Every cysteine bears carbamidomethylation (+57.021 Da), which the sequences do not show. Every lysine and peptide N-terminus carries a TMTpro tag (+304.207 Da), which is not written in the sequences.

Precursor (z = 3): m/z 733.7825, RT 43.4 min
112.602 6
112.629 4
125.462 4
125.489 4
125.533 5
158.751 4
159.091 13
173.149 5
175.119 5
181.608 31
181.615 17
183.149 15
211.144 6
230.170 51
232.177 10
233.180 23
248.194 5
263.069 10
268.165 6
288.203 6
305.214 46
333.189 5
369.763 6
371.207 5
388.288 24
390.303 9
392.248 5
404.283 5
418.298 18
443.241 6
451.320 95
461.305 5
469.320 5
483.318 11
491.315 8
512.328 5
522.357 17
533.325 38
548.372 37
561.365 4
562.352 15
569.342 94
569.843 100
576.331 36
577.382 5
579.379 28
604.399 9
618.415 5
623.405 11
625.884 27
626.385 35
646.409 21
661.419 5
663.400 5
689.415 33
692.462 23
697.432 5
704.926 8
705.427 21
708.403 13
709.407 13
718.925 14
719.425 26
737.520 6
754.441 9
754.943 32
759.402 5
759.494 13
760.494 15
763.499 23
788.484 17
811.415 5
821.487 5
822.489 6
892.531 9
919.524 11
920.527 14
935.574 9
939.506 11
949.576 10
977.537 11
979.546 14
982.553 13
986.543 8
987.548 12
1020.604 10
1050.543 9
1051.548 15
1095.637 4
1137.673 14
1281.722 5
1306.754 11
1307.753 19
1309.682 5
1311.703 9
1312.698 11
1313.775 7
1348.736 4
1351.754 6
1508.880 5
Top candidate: KVEGDIWALQK
P(correct): 0.99
Mods: only the fixed ones; Backbone bonds with an ion: 8 of 10; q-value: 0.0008; Protein: Large ribosomal subunit protein mL49 (MRPL49, Q13405); Residues: 112-122; Species: Homo sapiens; Neutral mass: 2198.326 Da; Residues the ladder does not order: V2-E3, G4-D5
Peak assignments: y1 (451.320) | y2 (579.379) | y3 (692.462) | y4 (763.499) | y5 (949.576) | b1 (737.520) | b3++ (483.318) | b5 (1137.673) | b5++ (569.342) | b6++ (625.884) | b7++ (718.925) | b8++ (754.441) | y2-H2O (561.365) | y2-NH3 (562.352) | IWA internal (371.207) | Imm-W (159.091) | tag ion (305.214) | b5++ isotope (569.843) | b6++ isotope (626.385)

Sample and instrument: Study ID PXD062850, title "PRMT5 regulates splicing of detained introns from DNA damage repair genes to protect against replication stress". The sample was taken from Homo sapiens. Sample details: material: Merkel cell carcinoma cells. The peptides result from digestion with trypsin. Acquired on Orbitrap Eclipse with HCD.